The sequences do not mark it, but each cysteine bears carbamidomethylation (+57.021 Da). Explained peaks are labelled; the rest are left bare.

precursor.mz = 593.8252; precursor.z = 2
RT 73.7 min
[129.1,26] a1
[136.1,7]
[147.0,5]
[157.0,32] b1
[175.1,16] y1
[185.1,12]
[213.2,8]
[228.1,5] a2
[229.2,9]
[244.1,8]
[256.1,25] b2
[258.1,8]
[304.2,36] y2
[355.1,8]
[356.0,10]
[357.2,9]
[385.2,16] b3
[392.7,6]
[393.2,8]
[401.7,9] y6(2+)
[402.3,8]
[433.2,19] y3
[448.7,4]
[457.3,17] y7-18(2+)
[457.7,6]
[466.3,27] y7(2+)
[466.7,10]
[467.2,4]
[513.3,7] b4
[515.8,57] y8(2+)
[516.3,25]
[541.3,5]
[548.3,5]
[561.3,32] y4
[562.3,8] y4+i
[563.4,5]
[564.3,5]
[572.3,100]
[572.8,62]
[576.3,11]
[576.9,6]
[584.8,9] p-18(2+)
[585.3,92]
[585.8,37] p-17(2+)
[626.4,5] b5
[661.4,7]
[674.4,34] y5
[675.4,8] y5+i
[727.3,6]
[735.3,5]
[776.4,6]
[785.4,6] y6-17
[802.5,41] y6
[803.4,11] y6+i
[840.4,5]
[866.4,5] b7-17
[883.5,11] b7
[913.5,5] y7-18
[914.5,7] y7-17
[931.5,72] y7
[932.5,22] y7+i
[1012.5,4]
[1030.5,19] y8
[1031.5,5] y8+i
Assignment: [Carbamyl]-LVEQLKEER
Match confidence: strong, 85%
Next best: nothing close
Modified residues: carbamylation on the N-terminus
Molecular formula: C50H87N15O18
Error: +0.4 ppm
Intensity explained: 57%
Bonds covered: 8 of 8
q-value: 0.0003
Source protein: Luc7-like protein 3 (LUC7L3, O95232)
Protein positions: 161-169
Species: Homo sapiens
Order not fixed by the main ion series: none

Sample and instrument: Organism of origin: Homo sapiens. Proteins were subjected to digestion with trypsin. Mass spectrometer Orbitrap Fusion Lumos, fragmentation HCD. Low-resolution MS/MS; allow 0.5 m/z on fragment masses.